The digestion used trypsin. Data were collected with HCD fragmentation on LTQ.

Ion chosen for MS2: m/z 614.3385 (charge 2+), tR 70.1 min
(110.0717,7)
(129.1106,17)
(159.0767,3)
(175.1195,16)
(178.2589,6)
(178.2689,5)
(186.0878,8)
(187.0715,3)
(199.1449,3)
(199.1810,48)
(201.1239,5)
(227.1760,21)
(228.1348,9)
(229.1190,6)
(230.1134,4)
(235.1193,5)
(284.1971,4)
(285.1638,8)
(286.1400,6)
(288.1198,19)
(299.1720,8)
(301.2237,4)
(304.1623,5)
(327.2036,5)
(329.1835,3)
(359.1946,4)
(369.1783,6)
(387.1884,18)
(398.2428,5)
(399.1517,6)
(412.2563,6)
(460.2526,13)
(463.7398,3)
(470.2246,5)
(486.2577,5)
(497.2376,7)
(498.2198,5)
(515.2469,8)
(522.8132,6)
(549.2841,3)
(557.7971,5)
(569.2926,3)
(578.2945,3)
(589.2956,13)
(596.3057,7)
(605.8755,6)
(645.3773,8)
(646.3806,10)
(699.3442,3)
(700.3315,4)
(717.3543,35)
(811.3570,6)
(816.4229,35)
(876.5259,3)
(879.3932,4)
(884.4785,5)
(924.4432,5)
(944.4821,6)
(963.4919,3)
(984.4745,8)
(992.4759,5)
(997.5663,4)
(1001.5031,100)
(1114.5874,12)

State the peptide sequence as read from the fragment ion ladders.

With m/z 614.3385 and charge 2+, the precursor has a neutral mass of 1226.662 Da.

y ladder, read from the C-terminal end, beginning with water plus a proton (19.018):
y1 175.1195: +156.1017 = R
y2 304.1623: +129.0428 = E
y 460.2526: +156.0903 = perhaps R, or G + V (order unknown)
y 589.2956: +129.0430 = E
y 717.3543: +128.0587 = Q
y 816.4229: +99.0686 = V
y 944.4821: +128.0592 = Q
y 1001.5031: +57.0210 = G
y 1114.5874: +113.0843 = L/I
MH+ exceeds the last y ion by 113.08, corresponding to L/I

b fragments, read from the N-terminus, starting with one proton (1.007):
b2 227.1760: +226.1687 = a gap consistent with L/I + L/I
b3 284.1971: +57.0211 = G
b4 412.2563: +128.0592 = Q

So far the sequence reads LLGQVQE[156.0903 Da]ER, with masses in place of the unread parts. Read L as L or I.

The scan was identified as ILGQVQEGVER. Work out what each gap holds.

156.0903: GV, 156.090 by calculation
Its calculated mass is 1226.662 Da, and the precursor gives 1226.662.

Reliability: very strong
Assigned peaks: y(1) +R 175.1195, y(2) +E 304.1623, y(4) +GV 460.2526, y(5) +E 589.2956, y(6) +Q 717.3543, y(7) +V 816.4229, y(8) +Q 944.4821, y(9) +G 1001.5031, y(10) +L 1114.5874, y(10)²⁺ 557.7971, b(2) +IL 227.1760, b(3) +G 284.1971, b(4) +Q 412.2563, y(6)-H2O 699.3442, y(6)-NH3 700.3315, y(8)-H2O²⁺ 463.7398, y(9)-NH3 984.4745, y(10)-NH3²⁺ 549.2841, a(2) 199.1810, internal EG-CO 159.0767, internal GQ 186.0878, internal EG 187.0715, internal VE-CO 201.1239, internal QV 228.1348, internal VE 229.1190, internal EGV 286.1400, internal LGQ 299.1720, internal LGQV 398.2428